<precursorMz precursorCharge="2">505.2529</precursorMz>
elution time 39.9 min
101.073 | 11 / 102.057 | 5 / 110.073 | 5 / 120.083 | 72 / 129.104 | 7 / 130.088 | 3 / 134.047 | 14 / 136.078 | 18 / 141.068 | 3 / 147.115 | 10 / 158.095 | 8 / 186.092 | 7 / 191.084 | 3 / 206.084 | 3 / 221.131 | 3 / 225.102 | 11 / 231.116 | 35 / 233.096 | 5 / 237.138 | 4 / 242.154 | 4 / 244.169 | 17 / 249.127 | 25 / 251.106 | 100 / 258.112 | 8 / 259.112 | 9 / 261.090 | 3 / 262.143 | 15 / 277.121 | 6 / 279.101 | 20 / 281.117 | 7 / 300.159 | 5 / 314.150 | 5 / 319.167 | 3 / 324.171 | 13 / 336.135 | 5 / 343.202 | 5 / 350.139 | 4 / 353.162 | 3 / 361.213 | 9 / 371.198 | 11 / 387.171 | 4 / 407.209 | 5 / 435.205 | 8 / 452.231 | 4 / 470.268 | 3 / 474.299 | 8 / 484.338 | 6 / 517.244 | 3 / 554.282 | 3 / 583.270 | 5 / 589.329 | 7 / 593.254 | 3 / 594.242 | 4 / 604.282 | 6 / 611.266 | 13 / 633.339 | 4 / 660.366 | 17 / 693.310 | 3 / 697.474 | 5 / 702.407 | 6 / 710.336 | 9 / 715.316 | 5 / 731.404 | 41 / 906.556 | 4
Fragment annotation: 251.106 = a2; 731.404 = y7; 279.101 = b2; 136.078 = imm(Y); 660.366 = y6; 262.143 = y2; 371.198 = internal AADL; 147.115 = y1; 361.213 = y3; 258.112 = internal AAD; 474.299 = y4; 129.104 = y1-H2O; 589.329 = y5; 300.159 = internal ADL; 343.202 = y3-H2O; 350.139 = b3; 130.088 = y1-NH3; 261.090 = b2-H2O
Possible peptides:
1) DYAADLVDK	near certain, 99%
Modifications: none
Chemical formula: C44H68N10O17
Calculated mass: 1008.4764 Da
Error: +14.7 ppm
Bond coverage: 7 of 8
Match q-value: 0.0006
Precursor neutral mass: 1008.491 Da
Order not shown by the fragments: D1-Y2

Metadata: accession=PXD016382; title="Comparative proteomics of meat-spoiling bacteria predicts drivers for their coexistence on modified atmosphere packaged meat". Sample details: material: bacterial cells; medium: meat simulation medium; time: exponential growth phase. Protein digestion was performed with trypsin. Mass spectrometer Q Exactive HF-X, fragmentation HCD.